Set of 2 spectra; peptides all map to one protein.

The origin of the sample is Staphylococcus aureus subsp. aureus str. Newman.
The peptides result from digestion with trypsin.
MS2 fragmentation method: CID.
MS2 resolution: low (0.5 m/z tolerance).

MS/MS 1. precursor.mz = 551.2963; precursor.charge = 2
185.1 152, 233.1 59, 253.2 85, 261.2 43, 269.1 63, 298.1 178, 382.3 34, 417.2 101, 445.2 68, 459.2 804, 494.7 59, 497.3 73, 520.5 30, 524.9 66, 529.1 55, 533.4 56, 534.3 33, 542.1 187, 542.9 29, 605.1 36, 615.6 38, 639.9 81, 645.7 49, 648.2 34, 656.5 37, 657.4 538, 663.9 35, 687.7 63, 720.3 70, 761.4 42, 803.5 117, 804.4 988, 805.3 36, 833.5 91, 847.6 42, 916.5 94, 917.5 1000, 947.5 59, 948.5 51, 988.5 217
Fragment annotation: 185.1 is b2 | 269.1 is y2 | 298.1 is b3 | 382.3 is y3 | 445.2 is b4 | 459.2 is y7++ | 494.7 is y8++ | 497.3 is y4 | 542.1 is prec-H2O++ | 657.4 is y5 | 720.3 is b6 | 804.4 is y6 | 805.3 is y6 M+1 | 833.5 is b7 | 917.5 is y7 | 947.5 is b8 | 988.5 is y8
Plausible peptides:
- IALFC[+57.0215]DINK[+8.0142] 0.99

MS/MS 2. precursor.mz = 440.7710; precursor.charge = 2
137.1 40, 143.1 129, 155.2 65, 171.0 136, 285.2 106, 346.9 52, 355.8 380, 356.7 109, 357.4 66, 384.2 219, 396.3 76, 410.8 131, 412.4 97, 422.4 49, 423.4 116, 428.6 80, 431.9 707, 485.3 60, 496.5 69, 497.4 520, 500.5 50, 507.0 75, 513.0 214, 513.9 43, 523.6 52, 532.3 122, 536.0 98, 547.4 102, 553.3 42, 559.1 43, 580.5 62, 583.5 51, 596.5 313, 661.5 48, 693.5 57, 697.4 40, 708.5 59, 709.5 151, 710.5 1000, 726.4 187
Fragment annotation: 137.1 is y1-H2O | 143.1 is a2 | 155.2 is y1 | 171.0 is b2 | 285.2 is b3 | 355.8 is y6++ | 384.2 is b4 | 396.3 is y3 | 412.4 is y7++ | 431.9 is prec-H2O++ | 485.3 is b5 | 497.4 is y4 | 580.5 is b6-H2O | 596.5 is y5 | 693.5 is y6-NH3 | 708.5 is b7-H2O | 710.5 is y6 | 726.4 is b7
Plausible peptides:
- GLNVTIQK[+8.0142] 0.99

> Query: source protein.
CTP synthase (pyrG, A6QIX1).

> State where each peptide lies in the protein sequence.
GLNVTIQK (32-39), IALFCDINK (225-233).

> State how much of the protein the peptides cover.
Coverage = 17/536 residues = 3%.